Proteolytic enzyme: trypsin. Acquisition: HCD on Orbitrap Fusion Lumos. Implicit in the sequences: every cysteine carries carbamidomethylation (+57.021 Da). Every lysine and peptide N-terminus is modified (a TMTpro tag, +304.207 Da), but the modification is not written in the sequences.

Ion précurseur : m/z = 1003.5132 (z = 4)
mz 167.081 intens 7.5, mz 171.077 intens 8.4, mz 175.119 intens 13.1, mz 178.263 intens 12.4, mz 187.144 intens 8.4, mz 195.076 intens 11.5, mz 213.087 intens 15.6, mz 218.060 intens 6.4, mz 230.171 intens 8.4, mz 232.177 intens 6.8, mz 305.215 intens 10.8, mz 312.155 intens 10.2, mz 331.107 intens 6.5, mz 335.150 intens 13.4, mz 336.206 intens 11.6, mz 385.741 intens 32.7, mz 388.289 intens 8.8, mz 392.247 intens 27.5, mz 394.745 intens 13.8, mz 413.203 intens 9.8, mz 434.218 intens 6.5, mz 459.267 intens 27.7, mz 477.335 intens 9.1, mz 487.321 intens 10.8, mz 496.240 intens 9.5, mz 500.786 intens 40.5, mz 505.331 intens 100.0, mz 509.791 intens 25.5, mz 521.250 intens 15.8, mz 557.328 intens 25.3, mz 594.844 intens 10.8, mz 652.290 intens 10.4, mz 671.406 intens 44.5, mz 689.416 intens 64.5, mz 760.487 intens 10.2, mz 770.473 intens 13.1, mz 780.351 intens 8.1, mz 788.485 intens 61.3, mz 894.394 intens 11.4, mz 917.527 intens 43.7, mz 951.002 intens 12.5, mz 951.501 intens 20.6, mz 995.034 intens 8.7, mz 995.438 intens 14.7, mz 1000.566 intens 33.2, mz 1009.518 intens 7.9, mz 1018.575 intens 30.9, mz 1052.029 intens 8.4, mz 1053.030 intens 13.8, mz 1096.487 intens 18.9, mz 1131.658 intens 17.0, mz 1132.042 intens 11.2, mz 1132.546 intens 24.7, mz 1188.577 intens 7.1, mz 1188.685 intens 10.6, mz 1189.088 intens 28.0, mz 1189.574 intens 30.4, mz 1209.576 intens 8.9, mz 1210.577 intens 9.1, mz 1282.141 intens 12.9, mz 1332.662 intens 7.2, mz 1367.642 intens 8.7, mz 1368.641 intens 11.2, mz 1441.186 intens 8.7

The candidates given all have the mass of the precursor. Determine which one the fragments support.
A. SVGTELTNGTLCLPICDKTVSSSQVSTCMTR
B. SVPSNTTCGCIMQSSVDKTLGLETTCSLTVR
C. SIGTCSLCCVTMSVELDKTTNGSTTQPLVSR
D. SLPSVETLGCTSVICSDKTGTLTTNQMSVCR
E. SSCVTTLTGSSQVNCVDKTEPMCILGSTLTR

SLPSVETLGCTSVICSDKTGTLTTNQMSVCR, candidate D. Match counts for b and y ions: 3 for A, 3 for B, 3 for C, 23 for D and 2 for E.

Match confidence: 99%
Labelled peaks:
505.33: b2
689.42: b4
788.49: b5
671.41: b4-H2O
917.53: b6
1000.57: b7-H2O
1018.58: b7
392.25: b1
1132.55: y17++ 13C
951.50: y14++ 13C
1096.49: y9
1131.66: b8
521.25: y4
995.44: y8
335.15: y2
175.12: y1
770.47: b5-H2O
951.00: y14++
894.39: y7
1132.04: y17++
1368.64: y12 13C
305.22: tag ion
487.32: b2-H2O
1188.69: b9
652.29: y5
760.49: a5
413.20: int(PSVE)
1210.58: y10 13C
477.34: a2
1209.58: y10
1367.64: y12
1052.03: y16++
780.35: y6
1188.58: y18++
434.22: y3
218.06: int(GC)